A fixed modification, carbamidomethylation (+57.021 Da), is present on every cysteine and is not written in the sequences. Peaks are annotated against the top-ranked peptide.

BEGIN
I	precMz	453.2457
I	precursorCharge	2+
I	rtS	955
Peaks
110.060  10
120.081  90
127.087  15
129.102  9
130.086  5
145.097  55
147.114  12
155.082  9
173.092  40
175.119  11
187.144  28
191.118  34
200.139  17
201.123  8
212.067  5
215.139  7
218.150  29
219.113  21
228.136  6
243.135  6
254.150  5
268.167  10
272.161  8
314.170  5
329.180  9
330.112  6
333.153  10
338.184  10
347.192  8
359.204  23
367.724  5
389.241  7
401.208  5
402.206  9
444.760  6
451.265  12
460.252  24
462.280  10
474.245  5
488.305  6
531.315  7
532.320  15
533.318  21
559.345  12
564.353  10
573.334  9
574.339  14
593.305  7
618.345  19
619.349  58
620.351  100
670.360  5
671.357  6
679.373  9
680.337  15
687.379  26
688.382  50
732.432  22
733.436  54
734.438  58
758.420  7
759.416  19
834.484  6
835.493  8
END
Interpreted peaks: y1 (175.119), y3 (359.204), y4 (460.252), y5 (573.334), y6 (687.379), y7 (758.420), b2 (219.113), b3 (333.153), a2 (191.118), int NLT (329.180), immonium F (120.081)
First choice: FANLTPSR (high)
Modified residues: none
Error: +0.2 ppm
Intensity explained: 23%
Source protein: Protein transport protein Sec16A (SEC16A, O15027)
Position in protein: 2050-2057
Species: Homo sapiens
Order taken from the database: P6-S7

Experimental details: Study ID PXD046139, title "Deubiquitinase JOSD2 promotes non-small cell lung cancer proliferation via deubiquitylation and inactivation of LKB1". This one is from Homo sapiens. Recorded for this sample: material: cell lysate affinity pull-down. Protein cleavage by trypsin. MS instrument: Q Exactive Plus | fragmentation: HCD.